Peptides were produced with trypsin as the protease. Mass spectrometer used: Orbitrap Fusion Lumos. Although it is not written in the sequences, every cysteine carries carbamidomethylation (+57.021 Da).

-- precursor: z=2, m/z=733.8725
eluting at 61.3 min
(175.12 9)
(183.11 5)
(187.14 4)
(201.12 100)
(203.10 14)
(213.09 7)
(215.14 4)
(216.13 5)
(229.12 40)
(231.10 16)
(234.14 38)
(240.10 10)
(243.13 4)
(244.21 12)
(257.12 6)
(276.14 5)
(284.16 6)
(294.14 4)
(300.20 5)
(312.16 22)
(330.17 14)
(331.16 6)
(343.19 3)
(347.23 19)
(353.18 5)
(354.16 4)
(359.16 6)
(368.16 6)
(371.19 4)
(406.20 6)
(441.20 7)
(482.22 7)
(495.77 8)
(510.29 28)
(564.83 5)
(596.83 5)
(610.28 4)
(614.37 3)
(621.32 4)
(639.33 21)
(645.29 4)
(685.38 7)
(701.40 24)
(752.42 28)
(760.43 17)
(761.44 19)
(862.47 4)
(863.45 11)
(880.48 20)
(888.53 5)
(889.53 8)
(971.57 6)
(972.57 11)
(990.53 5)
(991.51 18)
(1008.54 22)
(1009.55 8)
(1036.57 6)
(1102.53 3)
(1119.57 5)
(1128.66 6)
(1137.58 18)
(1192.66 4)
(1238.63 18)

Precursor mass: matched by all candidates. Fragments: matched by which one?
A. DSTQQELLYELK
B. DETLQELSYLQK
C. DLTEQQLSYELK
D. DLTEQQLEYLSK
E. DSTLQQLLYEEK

(D)

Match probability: 99%
Peak identities: 187.14 [int LT-CO]; 201.12 [a2]; 203.10 [int TE-CO]; 213.09 [int TE-H2O]; 215.14 [int LT]; 216.13 [y2-H2O]; 229.12 [b2]; 231.10 [int TE]; 234.14 [y2]; 243.13 [int LE]; 257.12 [int QQ]; 312.16 [b3-H2O]; 330.17 [b3]; 347.23 [y3]; 353.18 [int QLE-H2O]; 359.16 [int TEQ]; 371.19 [int QLE]; 406.20 [int LEY]; 441.20 [b4-H2O]; 495.77 [y8-H2O++]; 510.29 [y4]; 621.32 [y5-H2O]; 639.33 [y5]; 752.42 [y6]; 862.47 [y7-H2O]; 863.45 [y7-NH3]; 880.48 [y7]; 990.53 [y8-H2O]; 991.51 [y8-NH3]; 1008.54 [y8]; 1119.57 [y9-H2O]; 1137.58 [y9]; 1238.63 [y10]